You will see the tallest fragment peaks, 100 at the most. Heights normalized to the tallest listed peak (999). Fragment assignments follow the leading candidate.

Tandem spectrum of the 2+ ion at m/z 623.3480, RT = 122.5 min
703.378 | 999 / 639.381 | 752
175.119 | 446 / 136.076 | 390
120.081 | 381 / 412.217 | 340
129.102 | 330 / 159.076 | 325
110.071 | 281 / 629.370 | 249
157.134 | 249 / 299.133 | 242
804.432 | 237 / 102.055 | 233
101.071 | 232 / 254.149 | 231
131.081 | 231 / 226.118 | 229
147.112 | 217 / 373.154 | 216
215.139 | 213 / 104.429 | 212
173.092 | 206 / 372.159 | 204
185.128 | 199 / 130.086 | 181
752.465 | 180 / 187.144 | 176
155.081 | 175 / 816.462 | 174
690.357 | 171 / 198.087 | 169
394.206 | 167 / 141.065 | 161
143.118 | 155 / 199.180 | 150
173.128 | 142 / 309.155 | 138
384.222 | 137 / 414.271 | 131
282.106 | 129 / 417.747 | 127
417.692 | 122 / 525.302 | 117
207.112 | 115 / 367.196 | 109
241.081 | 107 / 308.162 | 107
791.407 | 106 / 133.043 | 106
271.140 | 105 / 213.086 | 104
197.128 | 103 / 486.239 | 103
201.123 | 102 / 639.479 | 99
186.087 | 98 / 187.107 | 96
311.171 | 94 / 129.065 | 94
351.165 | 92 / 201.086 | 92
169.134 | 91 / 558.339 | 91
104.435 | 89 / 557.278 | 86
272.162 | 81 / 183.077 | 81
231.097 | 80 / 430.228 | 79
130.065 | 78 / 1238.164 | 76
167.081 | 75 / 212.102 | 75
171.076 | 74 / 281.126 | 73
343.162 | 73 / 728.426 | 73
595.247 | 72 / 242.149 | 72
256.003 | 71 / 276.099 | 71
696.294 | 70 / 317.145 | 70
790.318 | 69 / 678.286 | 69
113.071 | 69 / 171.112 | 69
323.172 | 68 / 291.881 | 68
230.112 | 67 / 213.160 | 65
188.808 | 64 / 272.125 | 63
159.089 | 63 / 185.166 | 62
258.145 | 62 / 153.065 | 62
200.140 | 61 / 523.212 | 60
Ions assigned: 147.112 is y(1), 703.378 is y(6), 816.462 is y(7), 159.076 is b(2), 317.145 is b(4), 430.228 is b(5), 129.102 is y(1)-H2O, 130.086 is y(1)-NH3, 200.140 is y(2)-H2O, 201.123 is y(2)-NH3, 414.271 is y(4)-CH4SO, 639.381 is y(6)-CH4SO, 752.465 is y(7)-CH4SO, 141.065 is b(2)-H2O, 198.087 is b(3)-H2O, 299.133 is b(4)-H2O, 412.217 is b(5)-H2O, 525.302 is b(6)-H2O, 131.081 is a(2), 254.149 is int GTL-H2O, 272.162 is int GTL, 373.154 is int PQM(ox), 486.239 is int IPQM(ox), 101.071 is imm Q
Top hit: GTGTLIPQM(ox)LAK, 0.90
Precursor error: +1.3 ppm | Explained intensity: 37% | Backbone bonds with an ion: 5 of 11 | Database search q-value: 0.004 | Protein match: NMT1/THI5-like protein (L490_0930, A0ABR4RGM3) | Position in protein: 70-81 | Organism: Bordetella bronchiseptica | Observed mass: 1244.681 Da

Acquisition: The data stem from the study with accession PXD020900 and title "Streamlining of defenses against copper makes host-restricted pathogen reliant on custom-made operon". The sample under study is from Bordetella bronchiseptica. Conditions of this sample: material: cells; medium: Stainer-Scholte medium. Enzymatic digestion was performed using trypsin. Acquisition instrument: Q Exactive.